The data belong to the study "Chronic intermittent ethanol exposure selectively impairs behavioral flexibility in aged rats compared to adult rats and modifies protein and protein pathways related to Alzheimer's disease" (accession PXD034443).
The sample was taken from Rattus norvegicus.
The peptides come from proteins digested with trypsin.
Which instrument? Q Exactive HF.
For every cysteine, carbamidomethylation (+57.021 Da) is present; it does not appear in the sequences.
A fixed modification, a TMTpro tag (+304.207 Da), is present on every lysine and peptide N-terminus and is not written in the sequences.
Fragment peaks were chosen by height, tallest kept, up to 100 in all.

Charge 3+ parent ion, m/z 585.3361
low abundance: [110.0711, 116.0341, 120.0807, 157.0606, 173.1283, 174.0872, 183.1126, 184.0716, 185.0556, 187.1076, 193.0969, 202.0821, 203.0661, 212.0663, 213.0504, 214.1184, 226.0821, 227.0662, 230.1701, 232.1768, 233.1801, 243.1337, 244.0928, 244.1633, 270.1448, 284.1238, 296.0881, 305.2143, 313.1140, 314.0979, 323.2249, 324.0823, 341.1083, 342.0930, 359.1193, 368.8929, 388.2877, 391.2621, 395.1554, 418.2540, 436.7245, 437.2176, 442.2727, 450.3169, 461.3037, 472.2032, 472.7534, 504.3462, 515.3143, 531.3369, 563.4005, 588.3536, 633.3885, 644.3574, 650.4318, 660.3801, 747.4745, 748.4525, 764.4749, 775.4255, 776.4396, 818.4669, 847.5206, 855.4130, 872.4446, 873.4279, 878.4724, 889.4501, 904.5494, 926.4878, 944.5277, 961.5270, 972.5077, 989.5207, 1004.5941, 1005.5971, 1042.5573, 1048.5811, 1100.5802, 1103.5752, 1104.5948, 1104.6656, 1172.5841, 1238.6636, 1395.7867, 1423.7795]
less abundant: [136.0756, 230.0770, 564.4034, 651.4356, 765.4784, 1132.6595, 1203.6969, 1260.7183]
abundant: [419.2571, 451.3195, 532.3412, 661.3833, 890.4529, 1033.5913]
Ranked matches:
  NLENDVNSLK (confidence 0.99)
Elemental formula: C63[13C]14H130N16[15N]4O25
Backbone bonds with an ion: 9 of 9
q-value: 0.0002
Annotation: 174.0872 internal NS-CO | 184.0716 internal NS-H2O | 202.0821 internal NS | 214.1184 internal VN | 226.0821 internal EN-H2O | 230.0770 internal ND | 243.1337 internal LE | 244.0928 internal EN | 305.2143 intact tag | 341.1083 internal END-H2O | 359.1193 internal END | 391.2621 a1+ | 419.2571 b1+ | 451.3195 y1+ | 472.2032 internal LEND | 504.3462 a2+ | 515.3143 b2-NH3+ | 532.3412 b2+ | 564.4034 y2+ | 633.3885 a3+ | 644.3574 b3-NH3+ | 651.4356 y3+ | 661.3833 b3+ | 747.4745 y4-H2O+ | 748.4525 y4-NH3+ | 765.4784 y4+ | 775.4255 b4+ | 847.5206 y5-NH3+ | 872.4446 b5-H2O+ | 873.4279 b5-NH3+ | 890.4529 b5+ | 961.5270 a6+ | 989.5207 b6+ | 1172.5841 b8-H2O+